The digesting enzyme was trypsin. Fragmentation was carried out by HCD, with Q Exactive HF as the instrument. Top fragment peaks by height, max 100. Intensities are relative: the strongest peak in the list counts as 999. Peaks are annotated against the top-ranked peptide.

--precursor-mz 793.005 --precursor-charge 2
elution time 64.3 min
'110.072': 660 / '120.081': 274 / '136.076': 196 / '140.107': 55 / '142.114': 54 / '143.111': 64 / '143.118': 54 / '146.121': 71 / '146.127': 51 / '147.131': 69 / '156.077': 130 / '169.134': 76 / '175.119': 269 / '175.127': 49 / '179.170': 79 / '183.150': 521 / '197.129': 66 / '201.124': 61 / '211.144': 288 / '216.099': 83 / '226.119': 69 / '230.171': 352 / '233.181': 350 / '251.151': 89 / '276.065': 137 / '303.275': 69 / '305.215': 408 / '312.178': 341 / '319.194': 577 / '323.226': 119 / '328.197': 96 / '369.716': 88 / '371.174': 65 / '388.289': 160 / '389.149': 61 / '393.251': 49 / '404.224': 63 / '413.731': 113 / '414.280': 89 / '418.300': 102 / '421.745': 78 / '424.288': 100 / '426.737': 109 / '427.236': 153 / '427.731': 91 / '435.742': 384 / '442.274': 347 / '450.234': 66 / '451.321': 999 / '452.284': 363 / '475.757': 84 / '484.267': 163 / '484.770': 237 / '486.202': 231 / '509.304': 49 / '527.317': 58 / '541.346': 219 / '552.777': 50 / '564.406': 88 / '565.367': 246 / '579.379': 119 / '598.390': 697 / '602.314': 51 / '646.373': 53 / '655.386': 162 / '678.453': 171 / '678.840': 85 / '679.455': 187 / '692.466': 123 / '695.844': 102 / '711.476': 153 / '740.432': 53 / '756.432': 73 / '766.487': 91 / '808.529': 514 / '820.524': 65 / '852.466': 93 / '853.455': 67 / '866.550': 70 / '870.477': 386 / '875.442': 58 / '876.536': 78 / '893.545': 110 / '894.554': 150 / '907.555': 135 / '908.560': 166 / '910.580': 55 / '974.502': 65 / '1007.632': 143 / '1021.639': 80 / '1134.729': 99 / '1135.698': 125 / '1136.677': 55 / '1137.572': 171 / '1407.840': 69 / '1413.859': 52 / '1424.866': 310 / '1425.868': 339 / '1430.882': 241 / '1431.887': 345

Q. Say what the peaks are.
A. y1 (451.32), y2 (579.38), y3 (692.47), y4 (820.52), y5 (907.56), b1 (452.28), b2 (565.37), b3 (678.45), b5 (893.55), a1 (424.29), immonium F (120.08), tag ion (305.22)

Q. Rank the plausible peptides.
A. (tmtpro)-FLLSQLQK(tmtpro)
P(correct): 99%
Also possible: nothing close
Further peaks fit a co-eluting peptide: (tmtpro)-HVNTNPLC(cam)DLTPIFK(tmtpro), charge 3, m/z 793.11; its peaks: b2 (541.35), y2 (598.39), b3 (655.39), y3 (711.48), b4 (756.43), y4 (808.53), b5 (870.48)